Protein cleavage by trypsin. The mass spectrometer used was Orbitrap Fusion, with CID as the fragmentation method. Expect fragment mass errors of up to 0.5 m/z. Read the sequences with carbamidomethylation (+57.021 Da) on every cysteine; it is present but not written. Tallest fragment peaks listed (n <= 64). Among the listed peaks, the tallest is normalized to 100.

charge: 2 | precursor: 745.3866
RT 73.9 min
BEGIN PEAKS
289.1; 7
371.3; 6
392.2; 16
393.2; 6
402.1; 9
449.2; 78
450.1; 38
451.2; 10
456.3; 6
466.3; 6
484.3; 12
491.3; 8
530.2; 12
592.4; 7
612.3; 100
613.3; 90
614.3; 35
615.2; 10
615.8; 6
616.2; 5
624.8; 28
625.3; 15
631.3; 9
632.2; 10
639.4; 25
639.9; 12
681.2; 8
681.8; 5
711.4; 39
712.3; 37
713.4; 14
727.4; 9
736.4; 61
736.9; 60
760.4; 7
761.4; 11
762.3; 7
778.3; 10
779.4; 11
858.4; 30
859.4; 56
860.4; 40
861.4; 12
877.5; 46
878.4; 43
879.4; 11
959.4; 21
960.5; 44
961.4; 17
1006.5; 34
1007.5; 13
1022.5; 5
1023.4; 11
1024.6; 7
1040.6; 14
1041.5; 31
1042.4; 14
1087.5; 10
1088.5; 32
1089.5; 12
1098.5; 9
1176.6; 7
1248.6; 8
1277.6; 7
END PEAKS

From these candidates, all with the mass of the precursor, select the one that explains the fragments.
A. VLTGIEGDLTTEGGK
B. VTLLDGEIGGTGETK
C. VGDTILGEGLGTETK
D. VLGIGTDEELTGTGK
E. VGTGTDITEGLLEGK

A, which is VLTGIEGDLTTEGGK. Ion types: b and y; matched: 10 for A, 3 for B, 0 for C, 2 for D and 2 for E.

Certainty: near certain
Marked peaks:
* 371.3 = b4
* 456.3 = a5
* 466.3 = b5-H2O
* 484.3 = b5
* 491.3 = y5
* 592.4 = y6
* 639.4 = y13^2+
* 736.4 = parent-H2O^2+
* 877.5 = y9
* 1006.5 = y10
* 1007.5 = y10 isotope
* 1176.6 = y12
* 1277.6 = y13